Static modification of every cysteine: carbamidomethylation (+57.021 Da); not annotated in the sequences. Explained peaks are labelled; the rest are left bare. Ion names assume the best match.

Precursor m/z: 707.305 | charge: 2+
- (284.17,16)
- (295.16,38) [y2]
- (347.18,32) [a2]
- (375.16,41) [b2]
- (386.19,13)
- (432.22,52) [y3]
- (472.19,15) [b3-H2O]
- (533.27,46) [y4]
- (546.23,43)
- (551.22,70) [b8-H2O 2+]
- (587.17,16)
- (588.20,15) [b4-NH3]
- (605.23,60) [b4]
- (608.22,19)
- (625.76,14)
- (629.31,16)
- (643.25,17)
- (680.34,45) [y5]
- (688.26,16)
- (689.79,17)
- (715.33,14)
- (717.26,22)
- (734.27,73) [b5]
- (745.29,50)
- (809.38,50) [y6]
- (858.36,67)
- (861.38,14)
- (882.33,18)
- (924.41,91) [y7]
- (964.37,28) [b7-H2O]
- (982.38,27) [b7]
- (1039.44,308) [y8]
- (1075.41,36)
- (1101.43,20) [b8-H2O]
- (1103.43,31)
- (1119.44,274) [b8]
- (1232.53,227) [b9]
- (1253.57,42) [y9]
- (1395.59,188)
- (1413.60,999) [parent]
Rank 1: CK(hib)DDEFTHLY (confidence 90%)
Modified residues: hydroxyisobutyrylation on K2 | Chemical formula: C62H88N14O22S | Explained intensity: 80% | Protein's organism: Mus musculus | Measured neutral mass: 1412.595 Da | Cleavage: one end was not made by the enzyme

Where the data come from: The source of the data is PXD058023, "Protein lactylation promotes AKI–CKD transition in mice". In terms of species, the sample is from Mus musculus. Conditions of this sample: material: kidney. Digestion protease: trypsin. For these measurements the instrument was timsTOF Pro. Fragment m/z values are singly charged equivalents where a charge could be assigned, and as recorded otherwise.